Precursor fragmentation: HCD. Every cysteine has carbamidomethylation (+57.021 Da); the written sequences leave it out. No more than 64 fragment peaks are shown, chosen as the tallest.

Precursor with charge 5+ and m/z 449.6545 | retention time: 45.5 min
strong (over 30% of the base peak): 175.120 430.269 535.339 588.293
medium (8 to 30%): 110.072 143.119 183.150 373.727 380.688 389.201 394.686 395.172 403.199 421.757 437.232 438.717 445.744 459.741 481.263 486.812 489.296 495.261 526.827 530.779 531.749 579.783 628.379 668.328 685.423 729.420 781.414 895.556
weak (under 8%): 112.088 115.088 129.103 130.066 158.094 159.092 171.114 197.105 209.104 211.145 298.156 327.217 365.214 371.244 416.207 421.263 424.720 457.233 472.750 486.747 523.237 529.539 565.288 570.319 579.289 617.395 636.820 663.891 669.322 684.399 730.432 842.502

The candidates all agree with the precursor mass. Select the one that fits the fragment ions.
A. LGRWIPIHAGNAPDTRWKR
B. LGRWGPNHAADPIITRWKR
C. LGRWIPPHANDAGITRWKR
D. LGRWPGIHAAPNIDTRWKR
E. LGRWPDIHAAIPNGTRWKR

B, i.e. LGRWGPNHAADPIITRWKR.

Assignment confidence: near certain
What each peak is: 110.072 is imm. H, 112.088 is imm. R-NH3, 143.119 is a2, 158.094 is y1-NH3, 159.092 is imm. W, 171.114 is b2, 175.120 is y1, 183.150 is PI-CO internal, 209.104 is HA internal, 211.145 is PI internal, 327.217 is b3, 365.214 is y5-NH3^2, 371.244 is ITR internal, 373.727 is y5^2, 395.172 is HAAD internal, 421.263 is y6-H2O^2, 421.757 is y6-NH3^2, 430.269 is y6^2, 457.233 is GRWG internal, 459.741 is b8^2, 486.747 is b9-NH3^2, 486.812 is y7^2, 489.296 is y3, 495.261 is b9^2, 526.827 is y8-NH3^2, 530.779 is b10^2, 535.339 is y8^2, 570.319 is b5, 579.289 is b11-H2O^2, 579.783 is b11-NH3^2, 588.293 is b11^2, 636.820 is b12^2, 663.891 is y11^2, 729.420 is y5-NH3, 781.414 is b7, 842.502 is y6-NH3